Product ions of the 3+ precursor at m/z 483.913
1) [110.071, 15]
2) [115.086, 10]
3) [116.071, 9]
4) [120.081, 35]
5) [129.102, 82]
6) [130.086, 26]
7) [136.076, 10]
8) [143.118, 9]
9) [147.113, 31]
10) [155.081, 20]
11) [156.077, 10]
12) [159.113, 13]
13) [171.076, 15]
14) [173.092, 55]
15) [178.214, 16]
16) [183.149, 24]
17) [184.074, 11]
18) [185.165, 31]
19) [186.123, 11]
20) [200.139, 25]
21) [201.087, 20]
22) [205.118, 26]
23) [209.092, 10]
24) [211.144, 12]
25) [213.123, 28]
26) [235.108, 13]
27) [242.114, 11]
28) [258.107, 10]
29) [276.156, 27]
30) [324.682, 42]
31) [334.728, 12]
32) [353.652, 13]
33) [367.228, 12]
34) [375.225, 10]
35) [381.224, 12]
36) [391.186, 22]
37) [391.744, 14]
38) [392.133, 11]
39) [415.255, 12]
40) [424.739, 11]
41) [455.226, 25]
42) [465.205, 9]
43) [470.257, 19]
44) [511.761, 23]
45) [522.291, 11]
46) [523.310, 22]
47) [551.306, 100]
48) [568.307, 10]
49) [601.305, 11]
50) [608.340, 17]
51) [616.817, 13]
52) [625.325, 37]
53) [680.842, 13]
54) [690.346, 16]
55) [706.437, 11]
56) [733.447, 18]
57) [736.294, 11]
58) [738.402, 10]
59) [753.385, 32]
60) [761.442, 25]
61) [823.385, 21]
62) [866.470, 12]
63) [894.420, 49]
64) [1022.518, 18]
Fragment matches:
147.11  y1 +K
276.16  y2 +E
375.23  y3 +V
522.29  y4 +F
823.39  y7 +GDE
894.42  y8 +A
1022.52  y9 +K
511.76  y9 2+
568.31  y10 2+ +L
625.33  y11 2+ +N
201.09  b2 +AE
129.10  y1-H2O
130.09  y1-NH3
616.82  y11-NH3 2+
680.84  y12-H2O 2+
173.09  a2
120.08  F immonium
Best candidate: AENLKAGDEFVEK
P(correct): 0.99
Modifications: none
Calculated mass: 1448.7147 Da
Share of listed intensity explained: 36%
Source protein: Hydroxyacyl-coenzyme A dehydrogenase, mitochondrial (HADH, Q16836)
Protein positions: 83-95
Precursor neutral mass: 1448.717 Da
Order not shown by the fragments: A1-E2, G7-E9

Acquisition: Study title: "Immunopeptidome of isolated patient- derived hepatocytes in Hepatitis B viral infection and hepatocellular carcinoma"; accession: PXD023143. The analysed material came from Homo sapiens. Experimental condition: extract: HLA-I bound peptides (immunoprecipitation). Undigested sample; no protease applied. For these measurements the instrument was Orbitrap Fusion Lumos and fragmentation was done by HCD.